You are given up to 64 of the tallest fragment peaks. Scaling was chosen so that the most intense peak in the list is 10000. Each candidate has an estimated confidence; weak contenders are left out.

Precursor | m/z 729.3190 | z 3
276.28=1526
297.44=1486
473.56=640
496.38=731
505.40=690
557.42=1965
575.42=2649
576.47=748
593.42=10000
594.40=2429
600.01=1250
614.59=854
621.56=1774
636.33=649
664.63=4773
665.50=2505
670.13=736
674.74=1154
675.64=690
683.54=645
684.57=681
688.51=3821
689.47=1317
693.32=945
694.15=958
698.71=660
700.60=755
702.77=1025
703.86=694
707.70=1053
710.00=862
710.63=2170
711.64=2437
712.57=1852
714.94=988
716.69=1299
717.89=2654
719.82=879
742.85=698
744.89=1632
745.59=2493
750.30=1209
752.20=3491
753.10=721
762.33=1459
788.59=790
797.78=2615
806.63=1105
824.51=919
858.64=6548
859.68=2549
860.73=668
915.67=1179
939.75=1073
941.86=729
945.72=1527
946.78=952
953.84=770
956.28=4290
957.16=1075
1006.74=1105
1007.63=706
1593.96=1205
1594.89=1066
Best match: C[Carbamidomethyl]PPGYIGLSC[Propionamide]QDC[Carbamidomethyl]APGYTR [likely]
Measured neutral mass: 2184.935 Da
Fragment assignments:
y5	593.42
b8	858.64
y6	664.63
b17(2+)	956.28
b6	688.51
b5	575.42
b14(2+) or y14-H2O(2+)	797.78
b8+i	859.68
y6+i	665.50
b7	745.59
y5+i	594.40
b5-H2O	557.42
y10(2+)	621.56
b9	945.72
y2	276.28
y5(2+)	297.44
b6+i	689.47
y13(2+)	750.30
b14	1593.96
y14(2+) or y7-H2O	806.63
b18(2+)	1006.74
y8	939.75
b14+i	1594.89
b9+i	946.78
y7	824.51
b14-H2O(2+)	788.59
y4	496.38
b9(2+)	473.56

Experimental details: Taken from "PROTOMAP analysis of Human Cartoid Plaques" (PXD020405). Sample organism: Homo sapiens. The sample: material: carotid atherosclerotic plaque tissue; clinical group: carotid atherosclerosis; method: SDS-PAGE in-gel tryptic digest, label-free LC-MS/MS; fraction: gel band 2. Digestion protease: trypsin. Fragment ions were generated by CID. Low-resolution MS/MS; allow 0.5 m/z on fragment masses.